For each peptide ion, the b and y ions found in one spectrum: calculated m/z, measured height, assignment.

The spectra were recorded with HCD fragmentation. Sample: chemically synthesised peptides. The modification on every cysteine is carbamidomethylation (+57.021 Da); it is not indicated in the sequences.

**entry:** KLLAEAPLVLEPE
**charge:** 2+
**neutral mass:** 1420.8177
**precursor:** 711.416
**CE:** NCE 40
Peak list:
148.06 [6] (y1)
242.19 [1] (b2)
245.11 [100] (y2)
313.70 [1] (b6^2+)
355.27 [2] (b3)
362.22 [1] (b7^2+)
374.16 [1] (y3)
418.77 [1] (b8^2+)
426.31 [2] (b4)
555.35 [2] (b5)
626.39 [7] (b6)
723.44 [1] (b7)
836.52 [5] (b8)
935.59 [5] (b9)
1048.68 [1] (b10)
1177.72 [1] (b11)

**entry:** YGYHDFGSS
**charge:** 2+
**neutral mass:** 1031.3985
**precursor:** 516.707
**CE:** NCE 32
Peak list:
106.05 [100] (y1)
193.08 [49] (y2)
221.09 [10] (b2)
250.10 [3] (y3)
318.62 [4] (b5^2+)
384.16 [3] (b3)
406.66 [13] (y7^2+)
420.67 [2] (b7^2+)
464.19 [5] (b8^2+)
512.20 [1] (y5)
521.21 [19] (b4)
636.24 [46] (b5)
649.26 [14] (y6)
783.31 [19] (b6)
812.32 [21] (y7)
840.33 [46] (b7)
869.34 [18] (y8)
927.36 [15] (b8)

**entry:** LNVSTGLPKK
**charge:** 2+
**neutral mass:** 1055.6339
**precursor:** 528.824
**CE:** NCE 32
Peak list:
147.11 [24] (y1)
228.13 [100] (b2)
275.21 [4] (y2)
327.20 [13] (b3)
372.26 [54] (y3)
414.23 [5] (b4)
415.26 [5] (y8^2+)
472.28 [10] (y9^2+)
485.34 [5] (y4)
515.28 [2] (b5)
542.37 [19] (y5)
572.30 [2] (b6)
643.41 [34] (y6)
685.39 [3] (b7)
730.45 [81] (y7)
782.44 [3] (b8)
829.51 [59] (y8)
943.56 [20] (y9)

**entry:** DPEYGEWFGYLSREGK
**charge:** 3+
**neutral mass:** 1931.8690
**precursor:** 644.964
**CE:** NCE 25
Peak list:
147.11 [2] (y1)
204.13 [4] (y2)
213.09 [18] (b2)
342.13 [40] (b3)
345.20 [2] (y6^2+)
426.73 [3] (y7^2+)
455.24 [8] (y8^2+)
489.28 [1] (y4)
505.19 [11] (b4)
528.78 [15] (y9^2+)
562.21 [2] (b5)
576.31 [6] (y5)
621.82 [17] (y10^2+)
686.34 [7] (y11^2+)
689.39 [6] (y6)
691.26 [4] (b6)
714.85 [100] (y12^2+)
796.38 [86] (y13^2+)
860.90 [46] (y14^2+)
865.38 [2] (b14^2+)
877.34 [3] (b7)
909.48 [8] (y8)
1024.40 [1] (b8)
1056.55 [2] (y9)
1081.43 [3] (b9)
1244.49 [1] (b10)

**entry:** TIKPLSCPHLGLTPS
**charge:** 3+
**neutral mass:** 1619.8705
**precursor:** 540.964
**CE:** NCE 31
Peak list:
203.10 [100] (y2)
215.14 [9] (b2)
304.15 [3] (y3)
343.23 [2] (b3)
440.29 [1] (b4)
449.25 [1] (b8^2+)
474.26 [1] (y5)
517.78 [6] (b9^2+)
553.37 [1] (b5)
574.32 [4] (b10^2+)
602.83 [16] (b11^2+)
640.40 [1] (b6)
659.37 [12] (b12^2+)
703.88 [1] (y13^2+)
709.89 [10] (b13^2+)
800.43 [2] (b7)
1034.55 [2] (b9)
1147.63 [1] (b10)
1204.65 [3] (b11)